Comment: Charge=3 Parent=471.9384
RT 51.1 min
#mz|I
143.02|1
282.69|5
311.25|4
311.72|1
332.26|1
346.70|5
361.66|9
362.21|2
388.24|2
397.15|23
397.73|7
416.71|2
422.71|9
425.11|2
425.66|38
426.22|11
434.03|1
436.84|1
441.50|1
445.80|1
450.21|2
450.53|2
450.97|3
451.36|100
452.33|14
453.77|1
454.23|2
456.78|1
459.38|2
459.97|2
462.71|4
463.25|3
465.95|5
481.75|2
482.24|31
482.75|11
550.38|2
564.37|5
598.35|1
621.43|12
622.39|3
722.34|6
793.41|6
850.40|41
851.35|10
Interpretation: (+304.21)-AC(+57.02)DAAGIK(+304.21) 0.98
Elemental formula: C48[13C]14H106N12[15N]4O18S | Intensity explained: 81% | Backbone bonds with an ion: 4 of 7 | Protein match: L-arabinose-binding periplasmic protein AraF (KY5_6183, A0A291QHL6) | Location: 358-365
Explained peaks: y_2 2+ = 282.69 | y_3 2+ = 311.25 | y_4 2+ = 346.70 | b_4 2+ = 361.66 | b_5-H2O 2+ = 388.24 | b_5 2+ = 397.15 | b_6-H2O 2+ = 416.71 | b_6 2+ = 425.66 | y_1 = 451.36 | y_1 isotope = 452.33 | precursor-H2O 3+ = 465.95 | b_7 2+ = 482.24 | y_2 = 564.37 | y_3 = 621.43 | y_3 isotope = 622.39 | b_4 = 722.34 | b_5 = 793.41 | b_6 = 850.40 | b_6 isotope = 851.35

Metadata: This sample is of Streptomyces formicae origin. Recorded for this sample: material: whole-cell biomass; medium: SFM agar; time: 5 days growth. Digestion was done with trypsin. Tandem mass spectra were obtained on Orbitrap Eclipse by means of CID fragmentation. The fragment scans are low resolution (about ±0.5 m/z).